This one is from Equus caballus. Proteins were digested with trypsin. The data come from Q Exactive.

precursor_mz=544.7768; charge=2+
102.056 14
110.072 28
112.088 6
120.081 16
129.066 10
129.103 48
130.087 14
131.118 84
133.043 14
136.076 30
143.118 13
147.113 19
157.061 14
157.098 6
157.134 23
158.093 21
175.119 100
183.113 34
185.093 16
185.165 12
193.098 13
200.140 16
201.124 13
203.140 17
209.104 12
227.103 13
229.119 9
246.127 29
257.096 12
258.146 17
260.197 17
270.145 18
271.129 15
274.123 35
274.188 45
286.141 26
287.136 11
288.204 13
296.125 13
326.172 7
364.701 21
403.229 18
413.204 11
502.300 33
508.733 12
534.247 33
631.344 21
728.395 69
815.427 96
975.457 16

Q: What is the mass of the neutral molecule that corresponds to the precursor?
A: Result 1087.539 Da; calc: (m/z − 1.00728) × 2.

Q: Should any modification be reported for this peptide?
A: Yes, the peptide has carbamidomethylation on C2.

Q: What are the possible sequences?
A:
1. LC(cam)SPEVVER [very strong, 99%]

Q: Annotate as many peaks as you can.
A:
m/z 102.056: imm. E
m/z 112.088: imm. R-NH3
m/z 133.043: imm. C(cam)
m/z 158.093: y1-NH3+
m/z 175.119: y1+
m/z 246.127: a2+
m/z 274.123: b2+
m/z 287.136: y2-NH3+
m/z 326.172: internal-PEV
m/z 364.701: y6++
m/z 403.229: y3+
m/z 413.204: internal-SPEV
m/z 502.300: y4+
m/z 631.344: y5+
m/z 728.395: y6+
m/z 815.427: y7+
m/z 975.457: y8+

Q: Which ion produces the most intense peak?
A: Peak at m/z 175.119, assigned y1+: the last residue (R), charge 1+.

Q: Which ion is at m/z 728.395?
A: That's y6+ at m/z 728.395, in other words the last 6 residues (PEVVER), charge 1+.

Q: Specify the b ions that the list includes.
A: b2.

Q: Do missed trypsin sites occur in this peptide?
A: No site was missed.